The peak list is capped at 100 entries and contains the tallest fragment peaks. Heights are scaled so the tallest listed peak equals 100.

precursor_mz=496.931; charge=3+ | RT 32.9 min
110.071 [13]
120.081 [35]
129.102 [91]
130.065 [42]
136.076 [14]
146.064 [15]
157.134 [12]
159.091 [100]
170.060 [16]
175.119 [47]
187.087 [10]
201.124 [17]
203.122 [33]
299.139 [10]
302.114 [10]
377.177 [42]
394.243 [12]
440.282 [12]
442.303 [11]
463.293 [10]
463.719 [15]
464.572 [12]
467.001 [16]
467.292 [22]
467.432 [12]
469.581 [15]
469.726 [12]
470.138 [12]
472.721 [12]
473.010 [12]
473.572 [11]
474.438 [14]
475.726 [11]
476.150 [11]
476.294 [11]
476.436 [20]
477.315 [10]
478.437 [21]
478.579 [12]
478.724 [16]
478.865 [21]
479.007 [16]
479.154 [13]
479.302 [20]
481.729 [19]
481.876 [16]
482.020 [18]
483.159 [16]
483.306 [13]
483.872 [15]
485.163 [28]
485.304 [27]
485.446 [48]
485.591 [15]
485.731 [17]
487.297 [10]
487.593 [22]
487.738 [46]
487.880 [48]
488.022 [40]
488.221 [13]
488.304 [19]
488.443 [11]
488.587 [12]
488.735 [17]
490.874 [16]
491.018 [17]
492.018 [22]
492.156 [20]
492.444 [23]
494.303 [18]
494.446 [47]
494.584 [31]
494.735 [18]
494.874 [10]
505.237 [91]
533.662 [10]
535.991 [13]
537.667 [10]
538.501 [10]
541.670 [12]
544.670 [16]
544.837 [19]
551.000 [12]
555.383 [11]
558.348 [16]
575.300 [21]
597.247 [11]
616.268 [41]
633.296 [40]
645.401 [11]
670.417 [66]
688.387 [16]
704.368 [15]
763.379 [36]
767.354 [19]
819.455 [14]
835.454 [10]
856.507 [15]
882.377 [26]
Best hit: KLTVLDWQQSDR
Match probability: 0.99
Mods: none
Monoisotopic mass: 1487.7732 Da
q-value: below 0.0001
Protein: Transcription elongation factor, mitochondrial (TEFM, Q96QE5)
Residues whose order the peaks leave open: K1-V4, S10-D11
Ions assigned: 159.09 (immonium W), 175.12 (y1), 377.18 (y3), 442.30 (b4), 505.24 (y4), 555.38 (b5), 616.27 (y5-NH3), 633.30 (y5), 670.42 (b6)

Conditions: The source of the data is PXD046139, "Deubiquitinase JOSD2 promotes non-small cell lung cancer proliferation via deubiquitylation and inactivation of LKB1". Species of origin: Homo sapiens. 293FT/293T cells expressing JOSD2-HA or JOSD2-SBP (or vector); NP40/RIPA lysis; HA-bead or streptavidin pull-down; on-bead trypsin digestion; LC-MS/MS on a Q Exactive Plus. Conditions of this sample: material: cell lysate affinity pull-down. Digestion: trypsin. Acquisition: HCD on Q Exactive Plus.